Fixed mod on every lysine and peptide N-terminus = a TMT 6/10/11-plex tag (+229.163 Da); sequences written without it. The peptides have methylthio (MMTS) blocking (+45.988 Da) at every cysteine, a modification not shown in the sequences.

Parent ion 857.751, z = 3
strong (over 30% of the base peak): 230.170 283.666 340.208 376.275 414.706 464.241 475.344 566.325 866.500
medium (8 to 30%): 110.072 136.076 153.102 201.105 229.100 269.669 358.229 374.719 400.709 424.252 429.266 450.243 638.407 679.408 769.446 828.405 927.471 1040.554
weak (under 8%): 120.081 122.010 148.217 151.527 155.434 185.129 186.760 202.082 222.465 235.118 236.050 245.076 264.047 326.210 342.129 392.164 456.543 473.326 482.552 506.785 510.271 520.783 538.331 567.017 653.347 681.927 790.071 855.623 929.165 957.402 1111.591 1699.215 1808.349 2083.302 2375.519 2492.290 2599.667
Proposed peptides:
- QAHLCVLASNCDEPMYVK, 99%
Calculated monoisotopic mass: 2570.2229 Da
Intensity explained: 76%
Bond coverage: 13 of 17
Order taken from the database: S9-E13
Assignments:
  110.072 H immonium
  136.076 Y immonium
  185.129 internal LA
  201.105 internal PM-CO
  202.082 internal SN
  229.100 internal PM
  230.170 whole tag
  236.050 internal NC-CO
  245.076 internal DE
  264.047 internal NC
  283.666 b3++
  340.208 b4++
  342.129 internal DEP
  358.229 b1
  376.275 y1
  392.164 internal PMY
  414.706 b5++
  429.266 b2
  464.241 b6++
  475.344 y2
  520.783 b7++
  538.331 a3
  566.325 b3
  638.407 y3
  679.408 b4
  769.446 y4
  828.405 b5
  866.500 y5
  927.471 b6
  1040.554 b7
  1111.591 b8

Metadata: Source species: Oryctolagus cuniculus. Conditions of this sample: strain: New Zealand White; material: left ventricular myocardium; tmt channels: daunorubicin-treated and saline control, 3 animals each. Digestion: trypsin. Instrument = Q Exactive; fragmentation = HCD.